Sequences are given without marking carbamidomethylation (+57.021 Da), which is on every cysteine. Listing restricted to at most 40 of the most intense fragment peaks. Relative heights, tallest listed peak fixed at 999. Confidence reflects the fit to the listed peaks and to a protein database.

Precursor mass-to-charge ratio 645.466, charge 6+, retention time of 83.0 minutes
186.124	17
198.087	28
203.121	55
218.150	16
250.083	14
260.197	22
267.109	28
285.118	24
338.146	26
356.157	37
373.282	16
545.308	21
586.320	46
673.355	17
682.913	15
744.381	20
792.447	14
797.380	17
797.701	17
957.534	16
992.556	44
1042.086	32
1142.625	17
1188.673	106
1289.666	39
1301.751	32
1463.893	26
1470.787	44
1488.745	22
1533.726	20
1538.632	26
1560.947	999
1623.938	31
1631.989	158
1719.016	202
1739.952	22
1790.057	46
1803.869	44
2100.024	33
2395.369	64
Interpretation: MVDALQFHEEHGDVCPAQWEKGKEGMNASPDGVAK (60%)
Neutral mass: 3866.752 Da
What each peak is: 218.150 (y2) | 586.320 (y6) | 673.355 (y7) | 744.381 (y8) | 1488.745 (y15) | 1803.869 (y17) | 2100.024 (y20) | 203.121 (a2)
Likely co-fragmented peptide: GSASAPVVRVPTNEPVIIK [z=3] - 260.197 (y2) | 373.282 (y3) | 1463.893 (y13) | 1560.947 (y14) | 1631.989 (y15) | 1719.016 (y16) | 1790.057 (y17)

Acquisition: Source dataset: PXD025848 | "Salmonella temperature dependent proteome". Source organism: Salmonella enterica subsp. enterica serovar Typhimurium str. 14028S. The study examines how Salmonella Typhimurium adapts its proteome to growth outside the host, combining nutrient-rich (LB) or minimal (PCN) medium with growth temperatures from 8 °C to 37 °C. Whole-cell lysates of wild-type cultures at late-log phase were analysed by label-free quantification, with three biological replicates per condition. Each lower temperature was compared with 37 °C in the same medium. Sample details: strain: 14028s (NCTC 12023); genotype: wild type; material: whole cell lysate; treatment: growth temperature 20 °C; medium: LB medium. Peptides were produced with trypsin as the protease. Spectra were acquired on Q Exactive.